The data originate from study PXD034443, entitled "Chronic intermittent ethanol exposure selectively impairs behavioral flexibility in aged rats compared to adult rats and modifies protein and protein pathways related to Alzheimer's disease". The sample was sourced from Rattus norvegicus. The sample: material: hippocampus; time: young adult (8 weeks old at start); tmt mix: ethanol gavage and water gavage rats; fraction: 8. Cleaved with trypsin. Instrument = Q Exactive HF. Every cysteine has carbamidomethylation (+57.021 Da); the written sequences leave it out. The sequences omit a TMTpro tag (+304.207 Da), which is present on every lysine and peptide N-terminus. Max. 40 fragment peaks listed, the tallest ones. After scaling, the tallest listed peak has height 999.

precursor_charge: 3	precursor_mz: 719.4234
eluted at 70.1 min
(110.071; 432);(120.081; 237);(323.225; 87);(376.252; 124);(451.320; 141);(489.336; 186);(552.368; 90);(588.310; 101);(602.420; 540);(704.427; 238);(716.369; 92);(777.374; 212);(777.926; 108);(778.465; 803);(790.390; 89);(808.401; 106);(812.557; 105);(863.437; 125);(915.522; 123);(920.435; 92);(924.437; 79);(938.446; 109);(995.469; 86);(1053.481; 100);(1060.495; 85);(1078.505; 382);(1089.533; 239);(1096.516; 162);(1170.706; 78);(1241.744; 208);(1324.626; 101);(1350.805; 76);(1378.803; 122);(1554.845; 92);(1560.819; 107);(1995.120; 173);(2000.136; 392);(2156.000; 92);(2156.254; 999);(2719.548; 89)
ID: ALIPLQTEAHPETK (prob. 0.99)
Mods: only the fixed ones | Monoisotopic mass: 2155.2498 Da | Error: -0.7 ppm | Share of listed intensity explained: 54% | Residues the ladder does not order: P4-L5, Q6-E8, P11-E12
Marked peaks: y1 +K = 451.320, y2 +T = 552.368, y4 +PE = 778.465, y5 +H = 915.522, y11 = 1554.845, y11(2+) = 777.926, b1 +A = 376.252, b2 +L = 489.336, b3 +I = 602.420, b5 +PL = 812.557, b8 +QTE = 1170.706, b9 +A = 1241.744, b10 +H = 1378.803, a10 = 1350.805, prec = 2156.254, immonium H = 110.071